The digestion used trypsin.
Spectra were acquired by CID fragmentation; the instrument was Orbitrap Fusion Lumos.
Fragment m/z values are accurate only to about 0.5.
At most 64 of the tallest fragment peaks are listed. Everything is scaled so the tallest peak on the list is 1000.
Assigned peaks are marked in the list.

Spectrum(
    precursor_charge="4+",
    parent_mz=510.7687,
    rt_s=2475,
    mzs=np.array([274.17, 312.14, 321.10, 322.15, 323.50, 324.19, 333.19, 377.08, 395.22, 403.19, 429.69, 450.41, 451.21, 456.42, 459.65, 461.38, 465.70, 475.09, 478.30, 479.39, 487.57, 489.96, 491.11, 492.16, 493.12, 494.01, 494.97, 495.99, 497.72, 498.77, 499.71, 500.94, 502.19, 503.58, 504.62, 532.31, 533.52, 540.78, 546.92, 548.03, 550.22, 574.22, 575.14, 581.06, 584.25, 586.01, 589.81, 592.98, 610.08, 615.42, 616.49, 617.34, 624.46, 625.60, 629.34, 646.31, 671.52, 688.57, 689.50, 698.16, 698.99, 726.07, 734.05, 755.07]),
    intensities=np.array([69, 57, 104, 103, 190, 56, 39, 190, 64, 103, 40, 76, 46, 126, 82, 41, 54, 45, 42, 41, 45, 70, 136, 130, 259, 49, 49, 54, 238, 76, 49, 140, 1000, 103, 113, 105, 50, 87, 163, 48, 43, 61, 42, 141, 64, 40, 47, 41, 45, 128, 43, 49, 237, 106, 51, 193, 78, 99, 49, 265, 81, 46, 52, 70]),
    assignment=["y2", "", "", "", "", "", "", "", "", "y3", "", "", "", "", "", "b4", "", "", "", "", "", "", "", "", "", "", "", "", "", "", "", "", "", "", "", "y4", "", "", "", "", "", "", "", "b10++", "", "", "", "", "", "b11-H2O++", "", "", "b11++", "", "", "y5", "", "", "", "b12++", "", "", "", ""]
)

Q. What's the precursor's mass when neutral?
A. A neutral mass of 2039.046 Da follows from (m/z − 1.00728) × 4.

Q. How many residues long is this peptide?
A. 17 residues in total.

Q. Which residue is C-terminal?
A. R, arginine.

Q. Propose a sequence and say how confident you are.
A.
1. HLLPLTDRVDSFNEEVR (prob. 0.99)

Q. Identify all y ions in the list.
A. y2, y3, y4 and y5.

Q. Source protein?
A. Integrin beta-5 (ITGB5, P18084, Homo sapiens), residues 219 to 235 (other genes whose proteins hold it: 1).

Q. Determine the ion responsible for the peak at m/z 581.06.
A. m/z 581.06, ion b10++, the first 10 residues (HLLPLTDRVD), charge 2+.

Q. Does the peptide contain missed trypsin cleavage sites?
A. Missed after R8; count 1.